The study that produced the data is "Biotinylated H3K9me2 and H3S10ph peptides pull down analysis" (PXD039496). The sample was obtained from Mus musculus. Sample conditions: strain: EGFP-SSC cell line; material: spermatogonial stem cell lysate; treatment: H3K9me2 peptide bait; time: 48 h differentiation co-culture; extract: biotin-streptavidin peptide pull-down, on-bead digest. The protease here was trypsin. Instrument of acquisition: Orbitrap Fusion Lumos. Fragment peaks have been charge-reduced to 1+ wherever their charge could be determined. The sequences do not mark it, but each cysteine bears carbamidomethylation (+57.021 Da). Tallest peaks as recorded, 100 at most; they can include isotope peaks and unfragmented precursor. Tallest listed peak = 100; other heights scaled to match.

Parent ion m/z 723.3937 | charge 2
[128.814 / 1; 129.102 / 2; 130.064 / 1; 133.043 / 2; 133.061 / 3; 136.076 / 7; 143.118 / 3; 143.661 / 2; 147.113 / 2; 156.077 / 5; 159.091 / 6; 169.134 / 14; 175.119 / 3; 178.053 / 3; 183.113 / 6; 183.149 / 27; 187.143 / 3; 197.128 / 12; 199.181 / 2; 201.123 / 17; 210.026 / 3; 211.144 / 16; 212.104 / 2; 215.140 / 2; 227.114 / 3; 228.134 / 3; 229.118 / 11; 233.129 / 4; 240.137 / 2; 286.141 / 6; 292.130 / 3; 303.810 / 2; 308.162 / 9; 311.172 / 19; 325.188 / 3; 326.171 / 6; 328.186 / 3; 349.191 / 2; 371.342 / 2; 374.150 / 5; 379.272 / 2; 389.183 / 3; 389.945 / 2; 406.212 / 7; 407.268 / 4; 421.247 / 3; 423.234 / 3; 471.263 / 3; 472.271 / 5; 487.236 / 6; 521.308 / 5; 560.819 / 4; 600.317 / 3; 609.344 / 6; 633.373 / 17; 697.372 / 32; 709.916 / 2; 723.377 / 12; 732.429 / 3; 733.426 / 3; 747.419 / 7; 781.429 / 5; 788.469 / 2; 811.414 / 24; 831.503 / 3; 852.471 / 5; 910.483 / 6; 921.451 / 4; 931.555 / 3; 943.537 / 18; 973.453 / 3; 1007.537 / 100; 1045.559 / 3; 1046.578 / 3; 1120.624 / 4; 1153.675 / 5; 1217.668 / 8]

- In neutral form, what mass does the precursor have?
  It is 1444.773 Da, since (m/z − 1.00728) × 2 gives that value.

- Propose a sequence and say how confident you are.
  1. EVPLPVNPILM[Oxidation]AH - firm, 99%

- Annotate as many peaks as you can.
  [(1007.537, "y9"), (697.372, "y6"), (183.149, "int. PL-CO"), (811.414, "y7"), (311.172, "int. PVN"), (943.537, "y9-CH4SO"), (201.123, "a2"), (633.373, "y6-CH4SO"), (211.144, "int. PL"), (169.134, "int. VP-CO"), (197.128, "int. VP"), (229.118, "b2"), (308.162, "b3-H2O"), (1217.668, "y11"), (747.419, "y7-CH4SO"), (406.212, "y7(2+)"), (609.344, "y11(2+)"), (326.171, "b3"), (487.236, "y4"), (910.483, "y8"), (374.150, "y3"), (156.077, "y1"), (1153.675, "y11-CH4SO"), (521.308, "int. PLPVN"), (560.819, "y10(2+)"), (407.268, "int. VPLP"), (1120.624, "y10"), (227.114, "y2"), (423.234, "y4-CH4SO"), (421.247, "b4-H2O"), (600.317, "y5"), (471.263, "int. PILM[Oxidation]"), (325.188, "int. NPI"), (349.191, "y6(2+)"), (212.104, "int. NP")]

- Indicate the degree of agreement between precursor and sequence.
  The error is -1.4 ppm relative to the theoretical m/z of 723.3947.

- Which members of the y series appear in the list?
  y1, y2, y3, y4, y5, y6, y7, y8, y9, y10 and y11.

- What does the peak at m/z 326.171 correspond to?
  m/z 326.171 is identified as b3, representing the first 3 residues (EVP), charge 1+.

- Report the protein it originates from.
  WD repeat-containing protein 3 (Wdr3, Q8BHB4), residues 786 to 798.